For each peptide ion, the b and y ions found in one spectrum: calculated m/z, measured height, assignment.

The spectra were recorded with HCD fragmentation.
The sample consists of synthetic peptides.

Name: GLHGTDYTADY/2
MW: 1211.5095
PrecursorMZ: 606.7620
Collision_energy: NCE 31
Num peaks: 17
171.113 22 b2
182.081 100 y1
297.108 57 y2
308.172 11 b3
365.193 13 b4
368.145 5 y3
372.669 1 b7^2
423.193 9 b8^2
458.712 1 b9^2
466.241 8 b5
516.225 4 b10^2
578.251 1 y10^2
581.268 17 b6
744.331 30 b7
845.379 12 b8
916.416 12 b9
1031.443 23 b10

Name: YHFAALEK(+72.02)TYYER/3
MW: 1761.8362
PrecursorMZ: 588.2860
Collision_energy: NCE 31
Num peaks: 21
175.119 59 y1
301.130 48 b2
304.162 23 y2
315.648 4 y4^2
448.198 28 b3
466.230 8 y6^2
467.225 73 y3
516.761 1 b8^2
519.235 17 b4
567.285 2 b9^2
590.272 62 b5
630.288 87 y4
658.330 3 y10^2
703.356 46 b6
731.336 100 y5
832.399 43 b7
931.452 39 y6
1032.515 4 b8
1060.495 10 y7
1173.579 1 y8
1244.616 1 y9

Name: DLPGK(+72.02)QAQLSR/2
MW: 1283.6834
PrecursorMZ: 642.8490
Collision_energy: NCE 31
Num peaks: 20
175.119 5 y1
229.118 6 b2
262.151 7 y2
326.171 1 b3
375.235 4 y3
383.193 1 b4
451.756 2 y7^2
480.267 1 y8^2
503.294 5 y4
528.793 100 y9^2
574.331 12 y5
583.309 1 b5
585.336 1 y10^2
702.389 15 y6
902.505 5 y7
910.463 1 b8
959.527 15 y8
1023.547 1 b9
1056.580 22 y9
1169.664 1 y10

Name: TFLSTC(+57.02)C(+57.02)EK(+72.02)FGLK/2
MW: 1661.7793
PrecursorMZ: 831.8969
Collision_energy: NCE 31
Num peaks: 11
147.113 44 y1
249.123 100 b2
260.197 13 y2
317.218 25 y3
362.207 25 b3
449.239 10 b4
464.287 18 y4
600.257 2 b9^2
664.403 3 y5
1214.554 2 y9
1346.576 2 b10

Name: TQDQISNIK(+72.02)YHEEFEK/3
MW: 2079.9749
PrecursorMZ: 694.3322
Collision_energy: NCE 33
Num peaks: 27
147.113 34 y1
230.114 100 b2
276.155 16 y2
345.140 32 b3
409.688 3 y6^2
423.224 18 y3
473.199 16 b4
491.219 7 y7^2
552.266 17 y4
591.277 25 y8^2
632.314 12 b10^2
647.819 19 y9^2
673.315 26 b6
681.309 30 y5
704.841 22 y10^2
748.357 77 y11^2
804.899 28 y12^2
818.368 69 y6
868.928 7 y13^2
900.442 4 b8
926.442 25 y14^2
981.431 87 y7
1181.547 87 y8
1294.631 23 y9
1408.674 17 y10
1495.706 49 y11
1608.790 11 y12